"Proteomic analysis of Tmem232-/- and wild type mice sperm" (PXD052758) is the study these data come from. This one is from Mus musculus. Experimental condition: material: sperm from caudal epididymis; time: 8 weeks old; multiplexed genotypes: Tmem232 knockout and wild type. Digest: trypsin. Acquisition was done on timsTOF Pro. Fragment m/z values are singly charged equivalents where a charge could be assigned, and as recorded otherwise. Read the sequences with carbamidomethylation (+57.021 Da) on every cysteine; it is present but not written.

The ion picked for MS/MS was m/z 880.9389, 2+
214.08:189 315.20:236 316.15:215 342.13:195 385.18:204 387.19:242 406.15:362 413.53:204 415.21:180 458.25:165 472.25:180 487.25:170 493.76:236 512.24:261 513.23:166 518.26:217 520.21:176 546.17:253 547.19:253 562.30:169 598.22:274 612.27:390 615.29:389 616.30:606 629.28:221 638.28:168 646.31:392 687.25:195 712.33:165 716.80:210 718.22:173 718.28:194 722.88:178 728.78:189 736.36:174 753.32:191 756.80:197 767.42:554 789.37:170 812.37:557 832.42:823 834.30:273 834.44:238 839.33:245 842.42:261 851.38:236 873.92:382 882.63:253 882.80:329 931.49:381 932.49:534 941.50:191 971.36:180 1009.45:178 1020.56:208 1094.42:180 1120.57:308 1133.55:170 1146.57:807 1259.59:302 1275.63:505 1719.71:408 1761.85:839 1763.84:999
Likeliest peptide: SLADVESQVSVQNQEK
Conf.: fairly confident
Could also be: none found
Theoretical neutral mass: 1759.8588 Da
Share of listed intensity explained: 25%
Cleavages seen: 7 of 15
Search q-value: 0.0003
Protein: Golgb1 protein (Golgb1, B2RWW2)
Species: Mus musculus
Order not fixed by the main ion series: S1-D4, S7-Q8, S10-V11, N13-K16
Peak identities: y7 = 832.42 | y10 = 1146.57 | b8-H2O = 812.37 | y11 = 1275.63 | y5 = 646.31 | b6 = 615.29 | y8 = 931.49 | b4 = 387.19 | y5-NH3 = 629.28 | y4 = 518.26 | y13-H2O(2+) = 736.36